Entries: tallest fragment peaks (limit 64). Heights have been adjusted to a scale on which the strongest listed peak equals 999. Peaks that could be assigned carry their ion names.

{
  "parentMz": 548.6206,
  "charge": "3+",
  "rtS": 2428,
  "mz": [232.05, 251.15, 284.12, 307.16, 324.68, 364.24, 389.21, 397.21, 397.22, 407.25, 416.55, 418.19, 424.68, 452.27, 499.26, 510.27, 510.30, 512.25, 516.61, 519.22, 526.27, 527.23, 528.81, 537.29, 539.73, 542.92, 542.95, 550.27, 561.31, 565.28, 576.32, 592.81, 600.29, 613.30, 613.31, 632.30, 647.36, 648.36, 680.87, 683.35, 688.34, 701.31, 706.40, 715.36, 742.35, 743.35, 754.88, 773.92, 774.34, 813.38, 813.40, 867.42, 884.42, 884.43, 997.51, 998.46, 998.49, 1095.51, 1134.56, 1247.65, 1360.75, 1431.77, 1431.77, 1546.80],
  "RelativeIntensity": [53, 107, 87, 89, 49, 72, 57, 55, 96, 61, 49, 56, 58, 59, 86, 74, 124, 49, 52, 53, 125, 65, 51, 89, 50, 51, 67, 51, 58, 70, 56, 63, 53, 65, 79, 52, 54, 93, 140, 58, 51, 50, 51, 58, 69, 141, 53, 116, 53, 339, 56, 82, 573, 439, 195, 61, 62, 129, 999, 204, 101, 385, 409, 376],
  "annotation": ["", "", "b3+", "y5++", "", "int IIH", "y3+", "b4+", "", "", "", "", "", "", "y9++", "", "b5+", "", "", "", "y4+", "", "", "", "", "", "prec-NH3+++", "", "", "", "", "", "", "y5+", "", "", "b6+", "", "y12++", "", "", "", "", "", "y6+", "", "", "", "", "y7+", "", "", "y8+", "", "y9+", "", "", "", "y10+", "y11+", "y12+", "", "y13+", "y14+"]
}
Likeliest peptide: PDAIIHLAAESHVDR (confidence 0.99)
Modified residues: none
Chemical formula: C71H114N22O23
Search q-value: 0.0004
Protein's organism: Chryseobacterium nematophagum
Cleavage: one end was not made by the enzyme

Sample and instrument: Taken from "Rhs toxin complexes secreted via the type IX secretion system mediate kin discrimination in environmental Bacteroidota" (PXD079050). Sample species: Chryseobacterium nematophagum. Sample conditions: material: culture supernatant (secreted proteins); time: overnight culture; extract: TCA precipitation. Protein cleavage by trypsin. Which instrument? timsTOF HT.